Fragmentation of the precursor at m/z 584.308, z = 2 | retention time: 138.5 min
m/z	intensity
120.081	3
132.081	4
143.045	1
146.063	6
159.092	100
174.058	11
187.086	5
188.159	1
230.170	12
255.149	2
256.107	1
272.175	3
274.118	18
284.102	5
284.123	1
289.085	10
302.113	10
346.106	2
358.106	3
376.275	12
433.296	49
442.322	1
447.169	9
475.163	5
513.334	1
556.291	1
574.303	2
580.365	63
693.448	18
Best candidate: (+42.01)-MDWLFGK(+229.16)
Estimated probability: 0.99
Alternatives: nothing close
Molecular formula: C53[13C]4H83N10[15N]O13S; Calculated mass: 1166.5997 Da; Bonds covered: 6 of 6; Observed mass: 1166.601 Da; Order not shown by the fragments: none
Peak identities: 376.28 [y1 +K(+229.16)]; 433.30 [y2 +G]; 580.37 [y3 +F]; 693.45 [y4 +L]; 174.06 [b1 +(+42.01)-M]; 289.09 [b2 +D]; 475.16 [b3 +W]; 146.06 [a1]; 447.17 [a3]; 274.12 [int DW-CO]; 302.11 [int DW]; 120.08 [imm(F)]; 159.09 [imm(W)]; 230.17 [intact tag]

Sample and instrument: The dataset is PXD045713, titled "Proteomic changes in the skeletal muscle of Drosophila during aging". Sample from Drosophila melanogaster. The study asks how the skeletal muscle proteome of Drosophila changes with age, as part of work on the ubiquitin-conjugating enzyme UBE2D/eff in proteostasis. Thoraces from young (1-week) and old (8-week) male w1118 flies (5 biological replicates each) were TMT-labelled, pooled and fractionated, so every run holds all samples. The sample: run type: fraction series; strain: w1118; material: thorax (skeletal muscle), male; mixed conditions: age 1 week and 8 weeks; fraction: 8. Protein digestion was performed with trypsin. The instrument in this experiment was Orbitrap Fusion; ions were fragmented by HCD.